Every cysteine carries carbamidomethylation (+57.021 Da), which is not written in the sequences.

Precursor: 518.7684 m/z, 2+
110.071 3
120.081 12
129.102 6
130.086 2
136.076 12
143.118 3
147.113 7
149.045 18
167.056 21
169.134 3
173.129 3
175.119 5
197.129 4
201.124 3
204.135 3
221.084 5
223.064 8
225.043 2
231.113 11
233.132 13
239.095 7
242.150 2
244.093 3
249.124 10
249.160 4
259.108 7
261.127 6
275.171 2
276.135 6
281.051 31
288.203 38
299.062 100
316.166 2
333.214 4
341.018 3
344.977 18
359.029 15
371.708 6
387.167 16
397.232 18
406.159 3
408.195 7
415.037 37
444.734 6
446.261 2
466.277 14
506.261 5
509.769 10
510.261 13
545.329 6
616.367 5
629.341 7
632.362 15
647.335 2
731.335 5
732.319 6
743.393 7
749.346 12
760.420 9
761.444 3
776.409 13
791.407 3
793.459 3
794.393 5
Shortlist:
#1 M[Oxidation]IFYPPPR, probability 75%
#2 EFQLGESVK, probability 15%
Observed mass: 1035.522 Da
Fragment assignments, assuming the first: 466.277 = y4 | 233.132 = a2 | 776.409 = y6 | 120.081 = imm F | 136.076 = imm Y | 629.341 = y5 | 408.195 = b3 | 261.127 = b2 | 175.119 = y1 | 197.129 = b2-64

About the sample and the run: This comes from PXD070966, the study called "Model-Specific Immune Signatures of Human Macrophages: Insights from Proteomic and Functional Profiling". The sample under study is from Homo sapiens. Protease for the digest: trypsin. Fragmentation by HCD; spectra measured on Orbitrap Exploris 480.